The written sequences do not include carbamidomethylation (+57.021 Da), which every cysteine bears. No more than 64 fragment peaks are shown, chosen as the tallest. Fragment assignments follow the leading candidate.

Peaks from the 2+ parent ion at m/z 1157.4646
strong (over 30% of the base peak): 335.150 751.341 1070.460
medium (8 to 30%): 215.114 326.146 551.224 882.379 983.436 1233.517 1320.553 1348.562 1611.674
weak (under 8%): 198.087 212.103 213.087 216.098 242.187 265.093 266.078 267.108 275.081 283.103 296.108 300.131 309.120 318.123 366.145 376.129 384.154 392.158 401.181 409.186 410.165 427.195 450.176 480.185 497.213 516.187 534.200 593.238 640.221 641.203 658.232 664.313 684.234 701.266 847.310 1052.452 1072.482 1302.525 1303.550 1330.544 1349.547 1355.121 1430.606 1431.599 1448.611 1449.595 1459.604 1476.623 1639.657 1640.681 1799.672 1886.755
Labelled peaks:
335.150	y2
450.176	y3
551.224	y4
664.313	y5
751.341	y6
882.379	y7
983.436	y8
1070.460	y9
1233.517	y10
1348.562	y11
1476.623	y12
1639.657	y13
1799.672	y14
300.131	b3
401.181	b4
318.123	y2-NH3
534.200	y4-NH3
1052.452	y9-H2O
1330.544	y11-H2O
1459.604	y12-NH3
283.103	b3-NH3
384.154	b4-NH3
497.213	b5-H2O
658.232	b6-NH3
198.087	int. TN-H2O
216.098	int. TN
275.081	int. NC
376.129	int. TNC
Possible sequences:
#1 NGQTNCYQS[Formyl]YSTMSITDCR: about even
Observed mass: 2312.915 Da

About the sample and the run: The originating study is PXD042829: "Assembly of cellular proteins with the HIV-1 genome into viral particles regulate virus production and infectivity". Sample organism: Homo sapiens. The sample: strain: SupT1; material: virion RNA interactome capture eluate (oligo(dT) capture of purified viral particles). Digestion protease: trypsin. Instrument: Q Exactive. These are deconvoluted peaks, so an ion of higher charge, the precursor included, can appear at its 1+ m/z.